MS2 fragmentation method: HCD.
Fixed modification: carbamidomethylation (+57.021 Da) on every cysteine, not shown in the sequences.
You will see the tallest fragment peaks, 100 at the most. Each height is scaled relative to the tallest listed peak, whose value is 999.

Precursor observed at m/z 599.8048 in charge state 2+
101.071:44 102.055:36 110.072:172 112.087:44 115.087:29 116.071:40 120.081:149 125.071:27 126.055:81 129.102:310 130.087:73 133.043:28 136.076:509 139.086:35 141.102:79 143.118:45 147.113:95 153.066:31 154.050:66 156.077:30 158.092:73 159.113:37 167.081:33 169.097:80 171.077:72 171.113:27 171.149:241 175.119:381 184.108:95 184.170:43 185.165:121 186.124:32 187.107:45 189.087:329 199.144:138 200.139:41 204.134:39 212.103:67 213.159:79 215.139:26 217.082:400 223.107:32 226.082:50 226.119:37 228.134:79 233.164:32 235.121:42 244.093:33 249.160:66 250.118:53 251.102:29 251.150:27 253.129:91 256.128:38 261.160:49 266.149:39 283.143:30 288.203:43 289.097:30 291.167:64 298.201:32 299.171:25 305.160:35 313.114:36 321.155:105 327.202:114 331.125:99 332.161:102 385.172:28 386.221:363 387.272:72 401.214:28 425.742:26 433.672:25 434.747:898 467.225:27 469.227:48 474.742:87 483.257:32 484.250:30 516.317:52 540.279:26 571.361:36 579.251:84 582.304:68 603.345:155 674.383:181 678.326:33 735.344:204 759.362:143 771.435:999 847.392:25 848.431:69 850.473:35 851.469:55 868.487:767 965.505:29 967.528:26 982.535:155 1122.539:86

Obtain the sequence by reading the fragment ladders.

For the precursor at m/z 599.8048 in charge state 2+, the neutral mass is 1197.595 Da.

y ions in order from the C-terminus, measured from water plus a proton (19.018):
y1 175.119: +156.101 = R
y2 288.203: +113.084 = L/I
y3 387.272: +99.069 = V
y4 516.317: +129.045 = E
y5 603.345: +87.028 = S
y6 674.383: +71.038 = A
y7 771.435: +97.052 = P
y8 868.487: +97.052 = P
y9 982.535: +114.048 = N
Intact peptide (MH+) less the final y ion: 216.07 = a gap that could be D + T, or E + S

b series from the N-terminal end, starting value H+ (1.007):
b2 217.082: +216.075 = a gap that could be D + T, or E + S
b3 331.125: +114.043 = N

The steps fix [216.075]NPPASEVLR, where a mass stands for residues that they leave open. Read L as L or I.

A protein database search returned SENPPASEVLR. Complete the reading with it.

Gap 216.075 -> SE (216.075)
Calculated mass 1197.599 Da; observed 1197.595 Da.

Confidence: very high, 99%
Matched peaks: immonium E at 102.055, immonium R-NH3 at 112.087, PA-CO internal at 141.102, y1-NH3 at 158.092, PA internal at 169.097, y1 at 175.119, NP-CO internal at 184.108, VL-CO internal at 185.165, a2 at 189.087, NP internal at 212.103, VL internal at 213.159, b2 at 217.082, EN-H2O internal at 226.082, EN internal at 244.093, PAS internal at 256.128, PPA internal at 266.149, y2 at 288.203, b3-H2O at 313.114, b3 at 331.125, PASE internal at 385.172, y7^2 at 386.221, y3 at 387.272, y8-H2O^2 at 425.742, y8^2 at 434.747, y9-NH3^2 at 483.257, y4 at 516.317, y5 at 603.345, y6 at 674.383, y7 at 771.435, y8-H2O at 850.473, y8-NH3 at 851.469, y8 at 868.487, y9-NH3 at 965.505, y9 at 982.535